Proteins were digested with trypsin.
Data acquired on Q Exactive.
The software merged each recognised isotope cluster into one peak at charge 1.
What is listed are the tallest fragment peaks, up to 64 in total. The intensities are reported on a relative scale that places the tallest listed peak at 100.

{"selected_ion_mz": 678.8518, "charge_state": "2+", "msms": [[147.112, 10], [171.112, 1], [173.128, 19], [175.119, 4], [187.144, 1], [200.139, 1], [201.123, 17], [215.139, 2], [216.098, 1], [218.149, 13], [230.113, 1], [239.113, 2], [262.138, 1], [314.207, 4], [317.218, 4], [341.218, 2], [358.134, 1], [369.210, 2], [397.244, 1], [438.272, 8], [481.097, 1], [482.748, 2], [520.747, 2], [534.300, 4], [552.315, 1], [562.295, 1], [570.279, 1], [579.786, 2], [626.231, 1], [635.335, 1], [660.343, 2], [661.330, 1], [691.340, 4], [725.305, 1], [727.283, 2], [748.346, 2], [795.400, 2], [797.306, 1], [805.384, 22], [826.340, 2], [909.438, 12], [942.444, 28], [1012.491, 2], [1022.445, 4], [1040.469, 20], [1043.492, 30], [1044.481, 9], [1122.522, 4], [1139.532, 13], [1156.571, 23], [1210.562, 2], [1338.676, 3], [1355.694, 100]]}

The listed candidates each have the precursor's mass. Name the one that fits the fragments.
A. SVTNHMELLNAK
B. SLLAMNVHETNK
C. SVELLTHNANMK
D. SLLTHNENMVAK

Option D, SLLTHNENMVAK. The number of matched b and y ions is 5 for A, 6 for B, 2 for C and 19 for D.

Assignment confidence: 99%
Annotation: y1 (147.112); y2 (218.149); y3 (317.218); y5 (562.295); y6 (691.340); y7 (805.384); y8 (942.444); y9 (1043.492); y10 (1156.571); y11²⁺ (635.335); b2 (201.123); b3 (314.207); b5 (552.315); b7 (795.400); b8 (909.438); b9 (1040.469); b9²⁺ (520.747); b10 (1139.532); b10²⁺ (570.279); y2-H2O (200.139); b4-H2O (397.244); b5-H2O (534.300); b10-NH3 (1122.522); a2 (173.128); a9 (1012.491); int VA (171.112); int LT-CO (187.144); int LT (215.139); int TH (239.113); int NEN (358.134)